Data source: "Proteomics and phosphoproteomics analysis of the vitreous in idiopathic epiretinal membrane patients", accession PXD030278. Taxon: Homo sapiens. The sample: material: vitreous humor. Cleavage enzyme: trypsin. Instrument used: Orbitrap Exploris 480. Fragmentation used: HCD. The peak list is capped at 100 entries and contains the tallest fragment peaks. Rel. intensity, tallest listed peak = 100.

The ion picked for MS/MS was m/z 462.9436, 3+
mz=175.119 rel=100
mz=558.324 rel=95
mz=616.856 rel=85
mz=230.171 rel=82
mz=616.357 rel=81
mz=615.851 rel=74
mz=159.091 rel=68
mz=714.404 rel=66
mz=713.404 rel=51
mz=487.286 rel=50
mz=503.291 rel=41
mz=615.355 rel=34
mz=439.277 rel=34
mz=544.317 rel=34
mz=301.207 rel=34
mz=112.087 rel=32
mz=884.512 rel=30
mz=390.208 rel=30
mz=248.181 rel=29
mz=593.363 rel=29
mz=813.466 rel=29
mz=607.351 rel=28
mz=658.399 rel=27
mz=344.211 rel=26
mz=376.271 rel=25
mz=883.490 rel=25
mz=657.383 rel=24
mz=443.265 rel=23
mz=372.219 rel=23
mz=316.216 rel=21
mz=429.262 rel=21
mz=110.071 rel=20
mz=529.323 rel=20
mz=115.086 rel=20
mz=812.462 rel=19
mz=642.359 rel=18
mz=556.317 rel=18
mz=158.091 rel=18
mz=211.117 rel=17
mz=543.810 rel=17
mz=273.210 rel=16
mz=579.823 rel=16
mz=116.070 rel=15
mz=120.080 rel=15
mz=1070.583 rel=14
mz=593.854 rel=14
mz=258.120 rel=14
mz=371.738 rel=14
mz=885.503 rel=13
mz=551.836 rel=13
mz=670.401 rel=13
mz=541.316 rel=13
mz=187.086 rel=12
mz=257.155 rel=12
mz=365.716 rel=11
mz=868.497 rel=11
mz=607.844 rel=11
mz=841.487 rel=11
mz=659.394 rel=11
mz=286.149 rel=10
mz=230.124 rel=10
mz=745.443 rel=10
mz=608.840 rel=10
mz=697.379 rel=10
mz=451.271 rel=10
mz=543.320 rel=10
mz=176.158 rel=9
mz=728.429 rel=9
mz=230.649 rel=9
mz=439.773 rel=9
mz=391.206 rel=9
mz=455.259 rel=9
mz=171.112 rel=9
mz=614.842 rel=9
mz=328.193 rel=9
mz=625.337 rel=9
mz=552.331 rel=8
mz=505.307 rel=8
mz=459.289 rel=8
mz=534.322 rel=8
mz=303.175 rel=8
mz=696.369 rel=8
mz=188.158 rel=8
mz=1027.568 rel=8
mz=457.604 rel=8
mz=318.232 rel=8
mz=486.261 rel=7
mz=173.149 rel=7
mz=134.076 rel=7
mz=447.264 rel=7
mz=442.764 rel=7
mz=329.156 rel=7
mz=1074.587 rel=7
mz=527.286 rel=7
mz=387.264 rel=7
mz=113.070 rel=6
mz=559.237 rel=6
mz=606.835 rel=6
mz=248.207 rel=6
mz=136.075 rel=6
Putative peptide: (tmt)-AWAVARLSQR (99%)
Mods: a TMT 6/10/11-plex tag on the N-terminus | Theoretical neutral mass: 1385.8095 Da | Precursor mass error: -0.4 ppm | Share of listed intensity explained: 37% | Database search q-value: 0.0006 | Protein: Albumin (ALB, P02768) | Location: 237-246 | Species: Homo sapiens | Observed mass: 1385.809 Da
Assigned peaks: imm(R-NH3) (112.087); y1-NH3 (158.091); imm(W) (159.091); y1 (175.119); cleaved tag (230.171); a1 (273.210); y2-NH3 (286.149); b1 (301.207); y2 (303.175); y6++ (365.716); y3 (390.208); b6++ (442.764); a2 (459.289); y4-NH3 (486.261); b2 (487.286); y4 (503.291); y9++ (543.810); b3 (558.324); y5-NH3 (642.359); b4 (657.383); y5 (659.394); y6-NH3 (713.404); b5 (728.429); y7-NH3 (812.462)